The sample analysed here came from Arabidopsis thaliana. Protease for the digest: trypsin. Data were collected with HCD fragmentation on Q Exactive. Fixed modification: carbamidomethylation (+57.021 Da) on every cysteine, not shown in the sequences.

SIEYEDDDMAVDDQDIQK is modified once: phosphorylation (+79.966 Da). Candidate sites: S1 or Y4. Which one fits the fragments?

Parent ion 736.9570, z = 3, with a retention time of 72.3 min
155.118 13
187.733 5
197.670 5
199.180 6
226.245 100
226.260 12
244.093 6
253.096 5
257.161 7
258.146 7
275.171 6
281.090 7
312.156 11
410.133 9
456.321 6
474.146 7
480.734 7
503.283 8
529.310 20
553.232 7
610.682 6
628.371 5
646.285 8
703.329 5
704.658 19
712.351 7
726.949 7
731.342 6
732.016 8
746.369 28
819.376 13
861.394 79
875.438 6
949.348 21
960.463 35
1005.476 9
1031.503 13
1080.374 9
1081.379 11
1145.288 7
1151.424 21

b2 at 281.090 and b3 at 410.133 can be explained by S1 but not by Y4. The modification lies on S1, hence S(ph)IEYEDDDMAVDDQDIQK.

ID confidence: near certain
Peak labels: 244.09 = int. DQ, 253.10 = a2, 257.16 = y2-H2O, 258.15 = y2-NH3, 275.17 = y2, 281.09 = b2, 312.16 = b3-H3PO4, 410.13 = b3, 474.15 = int. DDQD, 480.73 = y8^2, 503.28 = y4, 746.37 = y6, 861.39 = y7, 949.35 = b8-H3PO4, 960.46 = y8, 1031.50 = y9, 1080.37 = b9-H3PO4, 1081.38 = b9-H3PO4 isotope, 1151.42 = b10-H3PO4